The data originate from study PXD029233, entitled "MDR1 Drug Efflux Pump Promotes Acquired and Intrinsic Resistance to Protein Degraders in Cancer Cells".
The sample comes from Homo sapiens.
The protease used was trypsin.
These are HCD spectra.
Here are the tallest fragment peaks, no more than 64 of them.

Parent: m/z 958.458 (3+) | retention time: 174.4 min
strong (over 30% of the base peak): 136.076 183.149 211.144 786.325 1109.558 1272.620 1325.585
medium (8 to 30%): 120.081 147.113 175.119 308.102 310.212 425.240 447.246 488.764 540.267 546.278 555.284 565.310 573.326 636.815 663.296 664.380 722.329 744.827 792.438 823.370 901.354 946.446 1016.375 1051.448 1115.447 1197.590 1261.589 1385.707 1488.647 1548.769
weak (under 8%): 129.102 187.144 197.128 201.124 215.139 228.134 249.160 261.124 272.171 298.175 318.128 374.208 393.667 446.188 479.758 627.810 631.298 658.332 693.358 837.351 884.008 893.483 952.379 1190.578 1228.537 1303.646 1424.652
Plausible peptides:
- HGGLSLVQTTDYIYPIVDDPYM[Oxidation]M[Oxidation]GR (prob. 0.99)
Chemical formula: C127H193N31O41S2
Share of listed intensity explained: 83%
Cleavages seen: 14 of 24
Protein match: Selenide, water dikinase 1 (SEPHS1, P49903)
Location: 77-101
Species: Homo sapiens
Precursor neutral mass: 2872.352 Da
Residues the ladder does not order: H1-L6, T10-D11, P20-G24
Fragment matches:
m/z 175.119: y1
m/z 786.325: y6
m/z 393.667: y6(2+)
m/z 901.354: y7
m/z 1016.375: y8
m/z 1115.447: y9
m/z 1228.537: y10
m/z 1325.585: y11
m/z 663.296: y11(2+)
m/z 1488.647: y12
m/z 744.827: y12(2+)
m/z 565.310: b6
m/z 664.380: b7
m/z 792.438: b8
m/z 893.483: b9
m/z 447.246: b9(2+)
m/z 1109.558: b11
m/z 555.284: b11(2+)
m/z 1272.620: b12
m/z 636.815: b12(2+)
m/z 1385.707: b13
m/z 693.358: b13(2+)
m/z 1548.769: b14
m/z 722.329: y6-CH4SO
m/z 837.351: y7-CH4SO
m/z 952.379: y8-CH4SO
m/z 1051.448: y9-CH4SO
m/z 1261.589: y11-CH4SO
m/z 631.298: y11-CH4SO(2+)
m/z 1424.652: y12-CH4SO
m/z 488.764: b10-H2O(2+)
m/z 546.278: b11-H2O(2+)
m/z 627.810: b12-H2O(2+)
m/z 183.149: PI-CO internal
m/z 201.124: LS internal
m/z 211.144: PI internal
m/z 228.134: VQ internal
m/z 261.124: YP internal
m/z 310.212: PIV internal
m/z 318.128: TTD internal
m/z 374.208: IYP internal
m/z 425.240: PIVD internal
m/z 446.188: QTTD internal
m/z 540.267: PIVDD internal
m/z 136.076: Imm-Y